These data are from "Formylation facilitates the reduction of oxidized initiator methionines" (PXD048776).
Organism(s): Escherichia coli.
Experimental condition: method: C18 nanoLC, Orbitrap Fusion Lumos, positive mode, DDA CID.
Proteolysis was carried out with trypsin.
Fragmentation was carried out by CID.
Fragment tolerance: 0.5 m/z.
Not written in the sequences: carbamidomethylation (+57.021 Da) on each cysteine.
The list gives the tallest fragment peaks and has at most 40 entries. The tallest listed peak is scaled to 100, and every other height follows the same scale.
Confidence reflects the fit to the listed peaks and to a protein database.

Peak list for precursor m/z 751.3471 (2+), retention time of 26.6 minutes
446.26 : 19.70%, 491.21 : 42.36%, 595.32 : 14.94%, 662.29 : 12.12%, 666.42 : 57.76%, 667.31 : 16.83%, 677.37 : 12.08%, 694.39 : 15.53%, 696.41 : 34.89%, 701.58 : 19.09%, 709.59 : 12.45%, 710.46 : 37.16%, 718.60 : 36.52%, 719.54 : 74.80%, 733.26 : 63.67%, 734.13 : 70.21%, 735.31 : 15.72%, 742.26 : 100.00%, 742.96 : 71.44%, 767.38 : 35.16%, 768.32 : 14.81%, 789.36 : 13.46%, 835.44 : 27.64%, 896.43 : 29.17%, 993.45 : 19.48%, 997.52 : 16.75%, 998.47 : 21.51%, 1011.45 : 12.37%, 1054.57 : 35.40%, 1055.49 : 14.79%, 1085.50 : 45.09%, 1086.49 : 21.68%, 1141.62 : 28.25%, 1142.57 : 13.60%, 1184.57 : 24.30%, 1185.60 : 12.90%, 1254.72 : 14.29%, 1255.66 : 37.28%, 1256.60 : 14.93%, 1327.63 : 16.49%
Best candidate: VAM[Oxidation]VSM[Dioxidation]TGSVSAGEK - probable, 90%
PTMs: oxidation on M3 and dioxidation on M6 | Elemental formula: C59H104N16O25S2 | Monoisotopic mass: 1500.6800 Da | Precursor mass error: -0.2 ppm | Share of listed intensity explained: 36% | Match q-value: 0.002 | From protein: Lactaldehyde dehydrogenase (aldA, P25553) | Position in protein: 222-236 | Residues whose order the peaks leave open: V1-A2, T7-G8, S9-V10, S11-K15
Annotated peaks:
446.26 : 19.70% ?, 491.21 : 42.36% y5, 595.32 : 14.94% ?, 662.29 : 12.12% ?, 666.42 : 57.76% y13^2+, 667.31 : 16.83% b6, 677.37 : 12.08% y7, 694.39 : 15.53% ?, 696.41 : 34.89% ?, 701.58 : 19.09% ?, 709.59 : 12.45% ?, 710.46 : 37.16% ?, 718.60 : 36.52% ?, 719.54 : 74.80% ?, 733.26 : 63.67% ?, 734.13 : 70.21% ?, 735.31 : 15.72% ?, 742.26 : 100.00% parent-18^2+, 742.96 : 71.44% ?, 767.38 : 35.16% ?, 768.32 : 14.81% ?, 789.36 : 13.46% ?, 835.44 : 27.64% y9, 896.43 : 29.17% ?, 993.45 : 19.48% b10-18, 997.52 : 16.75% ?, 998.47 : 21.51% y10, 1011.45 : 12.37% b10, 1054.57 : 35.40% ?, 1055.49 : 14.79% ?, 1085.50 : 45.09% y11, 1086.49 : 21.68% y11 iso1, 1141.62 : 28.25% ?, 1142.57 : 13.60% ?, 1184.57 : 24.30% y12, 1185.60 : 12.90% y12 iso1, 1254.72 : 14.29% ?, 1255.66 : 37.28% ?, 1256.60 : 14.93% ?, 1327.63 : 16.49% a14